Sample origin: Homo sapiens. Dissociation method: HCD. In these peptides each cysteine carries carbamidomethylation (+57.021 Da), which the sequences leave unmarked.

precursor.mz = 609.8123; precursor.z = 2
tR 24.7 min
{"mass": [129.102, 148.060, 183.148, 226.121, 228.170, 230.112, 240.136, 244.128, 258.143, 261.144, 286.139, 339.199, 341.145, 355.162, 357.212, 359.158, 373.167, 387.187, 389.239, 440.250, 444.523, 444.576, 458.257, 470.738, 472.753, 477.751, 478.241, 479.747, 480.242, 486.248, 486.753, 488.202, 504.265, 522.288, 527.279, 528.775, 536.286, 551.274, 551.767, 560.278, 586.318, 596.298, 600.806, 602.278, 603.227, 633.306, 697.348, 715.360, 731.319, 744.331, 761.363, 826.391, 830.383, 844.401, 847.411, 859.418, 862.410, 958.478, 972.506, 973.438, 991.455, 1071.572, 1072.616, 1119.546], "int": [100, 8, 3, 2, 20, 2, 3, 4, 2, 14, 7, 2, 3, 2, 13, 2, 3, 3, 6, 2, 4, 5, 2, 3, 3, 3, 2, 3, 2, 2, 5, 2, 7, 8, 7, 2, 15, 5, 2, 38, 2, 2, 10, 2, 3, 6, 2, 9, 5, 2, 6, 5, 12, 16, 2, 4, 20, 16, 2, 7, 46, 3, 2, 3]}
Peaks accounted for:
| m/z | ion |
|---|---|
| 148.060 | y(1) |
| 228.170 | b(2) |
| 230.112 | int(TQ) |
| 240.136 | int(KE-H2O) |
| 244.128 | int(DK) |
| 258.143 | int(KE) |
| 261.144 | y(2) |
| 339.199 | b(3)-H2O |
| 357.212 | b(3) |
| 389.239 | y(3) |
| 440.250 | b(4)-H2O |
| 458.257 | b(4) |
| 470.738 | b(8)-H2O^2 |
| 479.747 | b(8)^2 |
| 504.265 | y(4) |
| 527.279 | b(9)-H2O^2 |
| 536.286 | b(9)^2 |
| 551.274 | y(9)-H2O^2 |
| 551.767 | y(9)-NH3^2 |
| 560.278 | y(9)^2 |
| 586.318 | b(5) |
| 600.806 | p-H2O^2 |
| 633.306 | y(5) |
| 697.348 | b(6)-H2O |
| 715.360 | b(6) |
| 761.363 | y(6) |
| 830.383 | b(7) |
| 844.401 | y(7)-H2O |
| 862.410 | y(7) |
| 958.478 | b(8) |
| 973.438 | y(8)-H2O |
| 991.455 | y(8) |
| 1071.572 | b(9) |
| 1119.546 | y(9) |
ID: VKETQEDKLE (99%)
Theoretical neutral mass: 1217.6139 Da; Precursor error: -3.2 ppm; Bond coverage: 9 of 9; Measured neutral mass: 1217.610 Da; Stretches of unproven order: none